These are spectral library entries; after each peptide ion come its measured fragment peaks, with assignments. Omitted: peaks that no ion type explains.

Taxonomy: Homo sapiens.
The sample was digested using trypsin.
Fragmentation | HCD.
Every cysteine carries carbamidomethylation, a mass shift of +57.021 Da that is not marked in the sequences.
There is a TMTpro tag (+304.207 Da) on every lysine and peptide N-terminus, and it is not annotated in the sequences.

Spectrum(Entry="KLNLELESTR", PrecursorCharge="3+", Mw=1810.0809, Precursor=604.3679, msms={158.092: (22.1, "y1-NH3"), 175.119: (100.0, "y1"), 305.215: (30.2, "intact tag"), 363.198: (47.9, "y3"), 482.826: (26.8, "b3++"), 539.368: (18.2, "b4++"), 660.431: (16.1, "b6++"), 734.365: (20.5, "y6"), 847.451: (19.6, "y7"), 961.493: (24.3, "y8"), 1074.576: (42.8, "y9")})
Posterior probability: 99%